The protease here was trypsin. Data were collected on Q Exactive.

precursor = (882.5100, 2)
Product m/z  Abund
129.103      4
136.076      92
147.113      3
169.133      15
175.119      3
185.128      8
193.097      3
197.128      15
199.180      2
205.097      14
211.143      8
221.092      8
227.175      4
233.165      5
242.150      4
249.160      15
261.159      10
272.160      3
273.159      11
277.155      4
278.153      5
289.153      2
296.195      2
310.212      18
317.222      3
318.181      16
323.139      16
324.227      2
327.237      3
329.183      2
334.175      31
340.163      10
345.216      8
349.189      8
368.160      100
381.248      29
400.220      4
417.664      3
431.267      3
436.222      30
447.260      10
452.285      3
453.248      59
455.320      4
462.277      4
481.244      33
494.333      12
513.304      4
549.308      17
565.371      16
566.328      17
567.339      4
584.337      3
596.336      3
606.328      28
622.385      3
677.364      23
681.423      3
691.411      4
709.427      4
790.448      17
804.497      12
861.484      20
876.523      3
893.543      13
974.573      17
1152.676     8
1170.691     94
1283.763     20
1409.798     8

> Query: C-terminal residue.
That is lysine (K).

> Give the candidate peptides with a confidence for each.
FGYILPVLALAGSLAMK (99%)

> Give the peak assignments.
y1-H2O (129.103), Y immonium (136.076), y1 (147.113), internal-PV-CO (169.133), internal-LA (185.128), internal-GY-CO (193.097), internal-PV (197.128), internal-IL-CO (199.180), b2 (205.097), internal-LP (211.143), internal-GY (221.092), internal-IL (227.175), internal-LAG (242.150), internal-YI-CO (249.160), internal-SLA (272.160), internal-YI (277.155), y2 (278.153), internal-LPV (310.212), internal-ILP (324.227), internal-LAGS (329.183), internal-GYI (334.175), a3 (340.163), y3 (349.189), b3 (368.160), internal-PVLA (381.248), internal-GYIL (447.260), a4 (453.248), y4 (462.277), b4 (481.244), internal-PVLAL (494.333), y5 (549.308), internal-PVLALA (565.371), y6 (606.328), y7 (677.364), b7 (790.448), y9 (861.484), b9 (974.573), y12-H2O (1152.676), y12 (1170.691)

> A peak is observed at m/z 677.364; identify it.
The annotation at m/z 677.364 is y7, which stands for the last 7 residues (AGSLAMK), charge 1+.